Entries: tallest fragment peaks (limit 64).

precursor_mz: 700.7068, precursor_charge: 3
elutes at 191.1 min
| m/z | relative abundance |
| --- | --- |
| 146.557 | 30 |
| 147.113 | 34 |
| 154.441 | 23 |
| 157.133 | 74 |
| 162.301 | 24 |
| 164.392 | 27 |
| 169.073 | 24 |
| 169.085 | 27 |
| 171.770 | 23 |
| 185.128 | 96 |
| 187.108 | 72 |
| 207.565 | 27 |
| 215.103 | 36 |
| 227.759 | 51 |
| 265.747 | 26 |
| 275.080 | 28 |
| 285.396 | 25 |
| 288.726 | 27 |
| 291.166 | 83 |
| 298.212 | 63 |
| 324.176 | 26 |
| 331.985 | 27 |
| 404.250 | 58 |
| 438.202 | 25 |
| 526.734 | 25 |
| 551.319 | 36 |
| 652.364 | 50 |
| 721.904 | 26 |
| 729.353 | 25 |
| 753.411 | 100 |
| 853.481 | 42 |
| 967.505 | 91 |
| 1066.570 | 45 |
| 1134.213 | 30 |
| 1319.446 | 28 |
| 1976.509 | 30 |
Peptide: ALILC(+57.02)GGYSVVDVTTFIGSK, near certain, 99%
Modifications: carbamidomethylation on C5
Calculated monoisotopic mass: 2099.0973 Da
Bonds covered: 10 of 19
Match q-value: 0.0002
Neutral mass: 2099.099 Da
Order taken from the database: A1-L2, L4-V10, D12-V13, G18-S19
Peak annotations: 147.113: y(1) | 157.133: a(2) | 185.128: b(2) | 187.108: int SV | 215.103: int VD | 275.080: int C(+57.02)GG | 291.166: y(3) | 298.212: b(3) | 404.250: y(4) | 551.319: y(5) | 652.364: y(6) | 753.411: y(7) | 967.505: y(9) | 1066.570: y(10)

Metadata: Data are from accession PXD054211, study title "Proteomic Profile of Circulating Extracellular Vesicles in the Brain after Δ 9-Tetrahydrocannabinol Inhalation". The sample was obtained from Rattus norvegicus. Recorded for this sample: strain: Wistar; material: cerebrospinal fluid extracellular vesicles; extract: size-exclusion EV isolation, RIPA lysis, tryptic digest. Proteolysis was carried out with trypsin. Recorded on Q Exactive HF-X.